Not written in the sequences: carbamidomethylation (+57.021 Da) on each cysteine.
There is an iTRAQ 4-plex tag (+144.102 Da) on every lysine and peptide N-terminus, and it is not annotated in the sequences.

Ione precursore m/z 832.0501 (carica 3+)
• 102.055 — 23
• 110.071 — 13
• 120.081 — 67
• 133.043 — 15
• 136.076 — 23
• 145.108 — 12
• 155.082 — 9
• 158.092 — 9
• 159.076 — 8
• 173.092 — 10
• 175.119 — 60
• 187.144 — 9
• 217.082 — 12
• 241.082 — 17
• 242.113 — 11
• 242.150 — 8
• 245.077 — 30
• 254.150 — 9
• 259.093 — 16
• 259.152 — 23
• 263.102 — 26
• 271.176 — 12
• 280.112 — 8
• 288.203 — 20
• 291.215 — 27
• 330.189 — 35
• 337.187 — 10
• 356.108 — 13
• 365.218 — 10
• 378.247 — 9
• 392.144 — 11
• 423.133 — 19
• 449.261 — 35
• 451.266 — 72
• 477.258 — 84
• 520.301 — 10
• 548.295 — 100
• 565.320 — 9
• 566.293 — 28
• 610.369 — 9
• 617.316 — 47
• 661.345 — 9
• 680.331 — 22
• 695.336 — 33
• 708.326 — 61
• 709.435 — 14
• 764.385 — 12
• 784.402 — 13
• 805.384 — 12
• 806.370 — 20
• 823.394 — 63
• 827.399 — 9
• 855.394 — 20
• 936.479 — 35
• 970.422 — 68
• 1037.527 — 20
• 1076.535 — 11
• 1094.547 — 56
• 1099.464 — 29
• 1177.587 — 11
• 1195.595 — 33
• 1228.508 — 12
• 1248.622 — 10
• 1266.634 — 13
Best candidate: NAFACFDEEATGTIQEDYLR
Conf.: confident
Mods: only the fixed ones
Elemental formula: C105[13C]3H160N27[15N]O38S
Matched intensity: 85%
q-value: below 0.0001
From protein: Myosin regulatory light chain 12B (Myl12b, Q3THE2)
Protein positions: 105-124
Neutral mass: 2493.128 Da
Peak annotations: 102.055 immonium E, 120.081 immonium F, 133.043 immonium C(cam), 136.076 immonium Y, 145.108 intact tag, 155.082 internal AT-H2O, 158.092 y1-NH3, 159.076 internal TG, 173.092 internal AT, 175.119 y1, 217.082 internal DE-CO, 241.082 internal EE-H2O, 242.150 internal IQ, 245.077 internal DE, 259.093 internal EE, 259.152 b1, 263.102 internal FD, 271.176 y2-NH3, 288.203 y2, 330.189 b2, 392.144 internal FDE, 423.133 internal CFD, 449.261 a3, 451.266 y3, 477.258 b3, 520.301 a4, 548.295 b4, 566.293 y4, 680.331 a5, 695.336 y5, 708.326 b5, 805.384 y6-H2O, 806.370 y6-NH3, 823.394 y6, 827.399 a6, 855.394 b6, 936.479 y7, 970.422 b7, 1037.527 y8, 1076.535 y9-H2O, 1094.547 y9, 1099.464 b8, 1177.587 y10-H2O, 1195.595 y10, 1228.508 b9, 1248.622 y11-H2O, 1266.634 y11

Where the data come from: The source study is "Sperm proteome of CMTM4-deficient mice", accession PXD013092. Sample species: Mus musculus. Recorded for this sample: material: sperm; itraq mix: Cmtm4 knockout and wild type. Digestion enzyme: trypsin. Analysis was carried out on Q Exactive.